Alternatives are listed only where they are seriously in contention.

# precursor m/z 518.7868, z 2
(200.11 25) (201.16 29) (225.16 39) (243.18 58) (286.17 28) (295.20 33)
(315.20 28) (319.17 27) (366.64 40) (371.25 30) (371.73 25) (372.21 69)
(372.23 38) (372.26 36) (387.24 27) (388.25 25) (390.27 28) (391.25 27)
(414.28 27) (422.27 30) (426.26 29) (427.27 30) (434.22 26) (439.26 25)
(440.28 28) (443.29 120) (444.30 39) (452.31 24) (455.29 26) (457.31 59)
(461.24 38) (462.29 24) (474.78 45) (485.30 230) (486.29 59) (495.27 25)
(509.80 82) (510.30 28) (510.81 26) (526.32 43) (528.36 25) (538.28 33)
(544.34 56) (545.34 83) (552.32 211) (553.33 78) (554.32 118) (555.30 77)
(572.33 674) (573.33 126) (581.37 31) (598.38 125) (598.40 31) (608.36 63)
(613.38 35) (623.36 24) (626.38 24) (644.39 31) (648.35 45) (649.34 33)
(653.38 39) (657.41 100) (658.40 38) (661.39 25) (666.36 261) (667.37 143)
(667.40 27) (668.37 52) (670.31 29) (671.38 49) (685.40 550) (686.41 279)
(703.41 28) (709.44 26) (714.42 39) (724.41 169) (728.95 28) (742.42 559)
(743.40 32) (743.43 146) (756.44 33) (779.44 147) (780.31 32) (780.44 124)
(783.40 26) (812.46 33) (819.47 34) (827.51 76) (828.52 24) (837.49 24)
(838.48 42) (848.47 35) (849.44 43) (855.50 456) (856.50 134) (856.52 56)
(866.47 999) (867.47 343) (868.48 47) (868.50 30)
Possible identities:
1) AVSLNKEIY, probability 99%
Monoisotopic mass: 1035.5601 Da; Precursor error: -1.0 ppm; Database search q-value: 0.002; Protein match: S-arrestin (SAG, P10523); Protein positions: 210-218; Protein's organism: Homo sapiens; Measured neutral mass: 1035.559 Da
Peak annotations: 295.20: y(2), 371.25: b(4), 485.30: b(5), 486.29: b(5) isotope, 509.80: precursor-H2O 2+, 552.32: y(4), 553.33: y(4) isotope, 613.38: b(6), 648.35: y(5)-H2O, 666.36: y(5), 667.37: y(5) isotope, 724.41: b(7)-H2O, 742.42: b(7), 743.40: b(7) isotope, 779.44: y(6), 780.31: y(6) isotope, 837.49: b(8)-H2O, 838.48: b(8)-NH3, 848.47: y(7)-H2O, 849.44: y(7)-NH3, 855.50: b(8), 856.50: b(8) isotope, 866.47: y(7), 867.47: y(7) isotope

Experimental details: Source organism: Homo sapiens. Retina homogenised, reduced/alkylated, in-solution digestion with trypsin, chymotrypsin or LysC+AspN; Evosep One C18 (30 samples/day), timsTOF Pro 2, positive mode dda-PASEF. Conditions of this sample: material: neural retina; clinical group: healthy (no visual impairment). Protease: chymotrypsin. Instrument | timsTOF Pro 2. Fragments were measured at unit resolution, so match them within 0.5 m/z.